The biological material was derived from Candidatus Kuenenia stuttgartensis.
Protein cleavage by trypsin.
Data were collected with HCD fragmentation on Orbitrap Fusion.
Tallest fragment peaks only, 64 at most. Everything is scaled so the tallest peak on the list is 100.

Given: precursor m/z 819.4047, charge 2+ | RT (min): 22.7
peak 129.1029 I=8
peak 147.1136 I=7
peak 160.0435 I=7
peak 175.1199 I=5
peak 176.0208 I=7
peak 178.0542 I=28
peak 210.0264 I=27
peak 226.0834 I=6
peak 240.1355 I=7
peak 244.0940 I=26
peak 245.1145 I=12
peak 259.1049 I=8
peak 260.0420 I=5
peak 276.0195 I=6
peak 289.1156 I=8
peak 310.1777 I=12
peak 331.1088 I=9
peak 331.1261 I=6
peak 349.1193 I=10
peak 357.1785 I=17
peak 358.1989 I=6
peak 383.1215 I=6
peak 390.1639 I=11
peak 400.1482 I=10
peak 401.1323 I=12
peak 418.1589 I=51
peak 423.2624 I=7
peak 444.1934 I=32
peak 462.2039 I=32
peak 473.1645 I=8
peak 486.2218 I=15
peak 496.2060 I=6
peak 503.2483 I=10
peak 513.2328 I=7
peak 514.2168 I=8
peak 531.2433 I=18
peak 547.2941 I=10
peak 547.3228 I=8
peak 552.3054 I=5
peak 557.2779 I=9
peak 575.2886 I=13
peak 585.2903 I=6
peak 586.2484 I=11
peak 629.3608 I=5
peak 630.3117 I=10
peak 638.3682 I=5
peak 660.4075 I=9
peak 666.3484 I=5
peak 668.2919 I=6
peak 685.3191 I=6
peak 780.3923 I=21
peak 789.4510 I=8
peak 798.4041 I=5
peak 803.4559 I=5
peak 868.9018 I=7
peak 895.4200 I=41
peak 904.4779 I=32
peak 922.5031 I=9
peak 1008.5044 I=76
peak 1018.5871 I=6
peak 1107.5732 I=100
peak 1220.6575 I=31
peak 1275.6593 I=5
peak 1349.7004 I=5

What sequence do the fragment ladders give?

The precursor ion at m/z 819.4047 carries charge 2+, so its neutral mass is 1636.795 Da.

y ladder from the C-terminus, baseline water + proton = 19.018:
y1 147.1136: +128.0958 = K
y2 310.1777: +163.0641 = Y
y3 423.2624: +113.0847 = L/I
y4 552.3054: +129.0430 = E
y5 666.3484: +114.0430 = N
y6 780.3923: +114.0439 = N
y7 895.4200: +115.0277 = D
y8 1008.5044: +113.0844 = L/I
y9 1107.5732: +99.0688 = V
y10 1220.6575: +113.0843 = L/I
y11 1349.7004: +129.0429 = E
Between the last y ion and the whole peptide (MH+): 288.10 = maybe C(+57.02) + Q; order not shown

In the b series, reading runs from the N-terminus and begins at a proton (1.007):
b ion 289.1156: +288.1083 = maybe C(+57.02) + K, or C(+57.02) + Q; order not shown
b ion 418.1589: +129.0433 = E
b ion 531.2433: +113.0844 = L/I
b ion 630.3117: +99.0684 = V

The steps fix {288.1083}ELVLDNNELYK, where a mass stands for residues that they leave open. Read L as L or I.

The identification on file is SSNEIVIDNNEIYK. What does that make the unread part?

Gap 288.1083 -> SSN (288.107)
The whole peptide comes to 1636.794 Da, against 1636.795 measured.

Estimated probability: 99%
Matched peaks:
129.1029 → y1-H2O
147.1136 → y1
226.0834 → NE-H2O internal
244.0940 → NE internal
289.1156 → b3
310.1777 → y2
331.1261 → SNE internal
357.1785 → NEI internal
390.1639 → a4
400.1482 → b4-H2O
401.1323 → b4-NH3
418.1589 → b4
423.2624 → y3
473.1645 → DNNE internal
503.2483 → a5
513.2328 → b5-H2O
514.2168 → b5-NH3
531.2433 → b5
552.3054 → y4
630.3117 → b6
666.3484 → y5
780.3923 → y6
895.4200 → y7
1008.5044 → y8
1107.5732 → y9
1220.6575 → y10
1349.7004 → y11